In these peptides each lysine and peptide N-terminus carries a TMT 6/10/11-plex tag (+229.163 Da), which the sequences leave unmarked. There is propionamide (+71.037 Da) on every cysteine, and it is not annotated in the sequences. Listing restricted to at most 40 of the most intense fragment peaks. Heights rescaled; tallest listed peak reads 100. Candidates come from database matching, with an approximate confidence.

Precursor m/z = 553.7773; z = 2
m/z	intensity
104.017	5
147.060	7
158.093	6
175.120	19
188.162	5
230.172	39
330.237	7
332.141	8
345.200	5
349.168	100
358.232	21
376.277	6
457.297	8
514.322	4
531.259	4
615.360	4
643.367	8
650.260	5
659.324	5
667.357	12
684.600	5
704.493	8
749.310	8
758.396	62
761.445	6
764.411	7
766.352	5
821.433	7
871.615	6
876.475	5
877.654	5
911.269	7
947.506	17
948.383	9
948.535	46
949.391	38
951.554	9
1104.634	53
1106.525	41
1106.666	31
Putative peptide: QVGEDCR [0.99]
PTMs: only the fixed ones; Calculated mass: 1105.5389 Da; Error: +1.0 ppm; Explained intensity: 44%; Bond coverage: 6 of 6; Residues whose order the peaks leave open: none
Fragment annotation: 349.17 y2, 758.40 b5, 230.17 intact tag, 358.23 b1, 175.12 y1, 643.37 b4, 457.30 b2, 332.14 y2-NH3, 330.24 a1, 158.09 y1-NH3, 650.26 y5, 514.32 b3

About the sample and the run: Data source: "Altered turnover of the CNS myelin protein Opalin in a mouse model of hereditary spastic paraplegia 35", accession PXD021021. The sample comes from Mus musculus. Sample details: material: brain myelin; mixed conditions: wild type and FA2H knockout at 6, 13 and 17 months. Proteolysis was carried out with trypsin. MS/MS acquired on LTQ Orbitrap Velos. The peak lists were processed by MaxQuant, which moves fragments of known charge to their 1+ m/z.